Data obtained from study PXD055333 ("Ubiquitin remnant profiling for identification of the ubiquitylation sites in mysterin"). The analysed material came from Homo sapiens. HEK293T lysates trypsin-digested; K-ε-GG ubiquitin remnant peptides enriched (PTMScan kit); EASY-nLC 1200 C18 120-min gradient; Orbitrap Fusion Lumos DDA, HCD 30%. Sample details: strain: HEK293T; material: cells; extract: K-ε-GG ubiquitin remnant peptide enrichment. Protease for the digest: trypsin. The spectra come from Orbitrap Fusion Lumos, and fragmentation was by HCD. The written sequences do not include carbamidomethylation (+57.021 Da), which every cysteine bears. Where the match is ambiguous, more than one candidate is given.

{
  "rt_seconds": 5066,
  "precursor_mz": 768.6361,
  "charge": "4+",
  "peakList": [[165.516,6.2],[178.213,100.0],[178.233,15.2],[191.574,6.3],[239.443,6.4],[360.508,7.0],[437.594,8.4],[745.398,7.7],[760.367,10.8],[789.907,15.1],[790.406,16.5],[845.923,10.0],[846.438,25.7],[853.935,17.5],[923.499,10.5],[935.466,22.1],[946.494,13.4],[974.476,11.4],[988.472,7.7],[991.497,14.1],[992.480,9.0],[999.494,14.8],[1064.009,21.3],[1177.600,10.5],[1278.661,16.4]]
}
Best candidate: LK[GG]TSTSNVEQYQAMVTSLEESLNKEK
Confidence in the match: 0.60
Measured neutral mass: 3070.515 Da
Assignments: y14++ 789.907, y14++ isotope 790.406, b7 846.438, y15++ 853.935, y16++ 935.466, y17++ 999.494, y18++ 1064.009